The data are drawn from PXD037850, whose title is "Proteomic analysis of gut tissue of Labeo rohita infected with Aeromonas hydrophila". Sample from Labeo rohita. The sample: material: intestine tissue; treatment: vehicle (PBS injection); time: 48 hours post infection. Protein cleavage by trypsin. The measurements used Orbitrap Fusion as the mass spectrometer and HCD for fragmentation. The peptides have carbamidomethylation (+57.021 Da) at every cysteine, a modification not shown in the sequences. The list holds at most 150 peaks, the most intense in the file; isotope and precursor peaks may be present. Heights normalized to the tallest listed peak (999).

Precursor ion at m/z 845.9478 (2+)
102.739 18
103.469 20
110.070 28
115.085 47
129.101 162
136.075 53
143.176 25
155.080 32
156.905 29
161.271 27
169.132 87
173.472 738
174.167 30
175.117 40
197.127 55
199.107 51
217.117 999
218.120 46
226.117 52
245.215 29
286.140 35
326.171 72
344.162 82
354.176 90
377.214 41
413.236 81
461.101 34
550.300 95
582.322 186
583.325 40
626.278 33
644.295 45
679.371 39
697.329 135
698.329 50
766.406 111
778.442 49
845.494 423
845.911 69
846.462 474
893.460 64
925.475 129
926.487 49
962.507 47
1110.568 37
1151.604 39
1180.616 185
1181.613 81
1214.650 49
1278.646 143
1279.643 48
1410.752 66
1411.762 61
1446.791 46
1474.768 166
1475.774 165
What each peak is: 217.117 is y2+ +PT; 413.236 is y4+ +PV; 766.406 is y8+; 582.322 is b6+; 679.371 is b7+ +P; 778.442 is b8+ +V; 925.475 is b9+ +M[Oxidation]; 1278.646 is b13+; 1474.768 is b15+ +PV; 199.107 is y2-H2O+; 1214.650 is b13-CH4SO+; 169.132 is VP-CO internal; 197.127 is VP internal; 226.117 is PQ internal; 326.171 is PEV internal; 344.162 is PVM[Oxidation] internal; 354.176 is PQGA internal; 550.300 is PQGAPV internal; 218.120 is y2+ iso1; 583.325 is b6+ iso1; 1279.643 is b13+ iso1; 1475.774 is b15+ iso1
Putative peptide: GAKPEVPVM[Oxidation]PQGAPVPT
Reliability: very likely, 85%
Other candidates: none
Modifications: oxidation on M9
Calculated monoisotopic mass: 1689.8760 Da
Precursor error: +3.0 ppm
Intensity explained: 46%
Cleavages seen: 6 of 16
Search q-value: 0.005
Protein match: DNA-(apurinic or apyrimidinic site) lyase (ROHU_014295, A0A498NTE0)
Residues: 235-251
Protein's organism: Labeo rohita
Neutral mass: 1689.881 Da